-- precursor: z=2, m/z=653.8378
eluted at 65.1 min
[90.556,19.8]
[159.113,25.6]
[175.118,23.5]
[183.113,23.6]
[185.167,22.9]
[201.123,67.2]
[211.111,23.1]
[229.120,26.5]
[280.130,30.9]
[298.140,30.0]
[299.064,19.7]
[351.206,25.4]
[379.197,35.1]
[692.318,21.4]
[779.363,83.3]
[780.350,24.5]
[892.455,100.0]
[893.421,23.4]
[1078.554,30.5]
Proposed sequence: EVSVLSAESVMR
ID confidence: 0.90
Chemical formula: C54H95N15O20S
Calculated mass: 1305.6599 Da
Bond coverage: 4 of 11
Protein: D-alanine--D-alanine ligase (ddl, Q04J98)
Position in protein: 17-28
Taxon: Streptococcus pneumoniae
Peak labels: 175.118 = y1, 779.363 = y7, 892.455 = y8, 1078.554 = y10, 229.120 = b2, 298.140 = b3-H2O, 201.123 = a2

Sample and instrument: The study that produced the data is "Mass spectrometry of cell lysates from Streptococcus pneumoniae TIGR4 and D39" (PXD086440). The study's record names Streptococcus pneumoniae TIGR4 and Streptococcus pneumoniae D39. The enzyme used for digestion was trypsin. Measured on Q Exactive HF.